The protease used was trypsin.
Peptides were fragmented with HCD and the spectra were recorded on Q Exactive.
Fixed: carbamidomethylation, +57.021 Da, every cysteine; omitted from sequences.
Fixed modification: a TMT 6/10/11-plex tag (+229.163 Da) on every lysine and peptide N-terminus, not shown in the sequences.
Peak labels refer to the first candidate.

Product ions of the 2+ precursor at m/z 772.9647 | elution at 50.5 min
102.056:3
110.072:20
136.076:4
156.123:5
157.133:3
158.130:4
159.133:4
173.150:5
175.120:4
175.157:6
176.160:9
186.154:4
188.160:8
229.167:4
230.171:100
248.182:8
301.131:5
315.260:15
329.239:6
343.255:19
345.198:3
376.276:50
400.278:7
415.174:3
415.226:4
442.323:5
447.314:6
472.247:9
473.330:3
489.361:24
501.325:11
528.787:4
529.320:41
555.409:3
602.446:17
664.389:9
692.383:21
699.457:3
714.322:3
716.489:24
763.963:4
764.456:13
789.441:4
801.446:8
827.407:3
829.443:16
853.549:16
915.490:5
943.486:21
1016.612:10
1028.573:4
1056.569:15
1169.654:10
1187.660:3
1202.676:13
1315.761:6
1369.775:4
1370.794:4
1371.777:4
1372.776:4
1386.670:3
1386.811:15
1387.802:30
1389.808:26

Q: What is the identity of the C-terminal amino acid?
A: K, lysine.

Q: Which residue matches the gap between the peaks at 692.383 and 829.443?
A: A difference of 137.060 is observed; it matches histidine (H), residue mass 137.059.

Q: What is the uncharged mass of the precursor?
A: 1543.915 Da, calculated as (m/z − 1.00728) × 2.

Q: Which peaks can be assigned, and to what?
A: 102.06 is imm. E | 110.07 is imm. H | 136.08 is imm. Y | 230.17 is intact tag | 301.13 is YH internal | 315.26 is a1 | 343.26 is b1 | 376.28 is y1 | 400.28 is b2 | 415.17 is YHN internal | 415.23 is b5 2+ | 472.25 is b6 2+ | 489.36 is y2 | 501.33 is a3 | 528.79 is b7 2+ | 529.32 is b3 | 602.45 is y3 | 664.39 is a4 | 692.38 is b4 | 699.46 is y4-NH3 | 716.49 is y4 | 763.96 is parent-H2O 2+ | 764.46 is parent-NH3 2+ | 801.45 is a5 | 829.44 is b5 | 853.55 is y5 | 915.49 is a6 | 943.49 is b6 | 1016.61 is y6 | 1028.57 is a7 | 1056.57 is b7 | 1169.65 is b8 | 1202.68 is y8

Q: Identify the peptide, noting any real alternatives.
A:
- LGEYHNLLK 99%

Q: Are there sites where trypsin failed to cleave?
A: It has none.

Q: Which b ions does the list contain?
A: b1, b2, b3, b4, b5, b6, b7 and b8.

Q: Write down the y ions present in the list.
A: y1, y2, y3, y4, y5, y6 and y8.